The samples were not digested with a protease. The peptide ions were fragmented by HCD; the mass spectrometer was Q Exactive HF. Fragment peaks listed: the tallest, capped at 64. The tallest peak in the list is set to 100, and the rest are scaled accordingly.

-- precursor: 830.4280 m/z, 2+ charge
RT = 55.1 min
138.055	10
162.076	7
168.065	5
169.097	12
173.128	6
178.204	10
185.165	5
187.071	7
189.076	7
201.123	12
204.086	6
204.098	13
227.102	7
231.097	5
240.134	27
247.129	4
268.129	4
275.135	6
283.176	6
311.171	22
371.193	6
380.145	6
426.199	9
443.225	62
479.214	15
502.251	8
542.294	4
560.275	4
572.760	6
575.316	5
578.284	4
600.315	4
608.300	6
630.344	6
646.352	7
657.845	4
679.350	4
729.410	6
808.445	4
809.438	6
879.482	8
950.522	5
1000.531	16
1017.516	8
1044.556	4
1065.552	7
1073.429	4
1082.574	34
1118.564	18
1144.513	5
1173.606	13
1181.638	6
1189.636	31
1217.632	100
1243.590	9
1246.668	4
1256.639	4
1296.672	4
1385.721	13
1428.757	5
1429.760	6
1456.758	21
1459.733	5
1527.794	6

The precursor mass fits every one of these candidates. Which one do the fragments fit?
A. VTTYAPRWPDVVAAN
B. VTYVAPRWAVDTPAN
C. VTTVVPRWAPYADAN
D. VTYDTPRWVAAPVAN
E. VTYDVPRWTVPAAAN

Option E, VTYDVPRWTVPAAAN. b and y ions with a match: 7 for A, 7 for B, 5 for C, 11 for D and 18 for E.

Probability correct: 99%
Fragment assignments:
169.097 → int(PA)
173.128 → a2
187.071 → y2-NH3
201.123 → b2
204.098 → y2
240.134 → int(PAA)
275.135 → y3
311.171 → int(PAAA)
380.145 → int(TYD)
426.199 → y5-NH3
443.225 → y5
479.214 → b4
542.294 → y6
560.275 → b5-H2O
578.284 → b5
600.315 → b10-H2O++
657.845 → b11++
1017.516 → b8
1065.552 → y10-NH3
1082.574 → y10
1118.564 → b9
1181.638 → y11
1189.636 → a10
1217.632 → b10
1296.672 → y12
1385.721 → b12
1428.757 → a13
1429.760 → a13 iso1
1456.758 → b13
1459.733 → y13
1527.794 → b14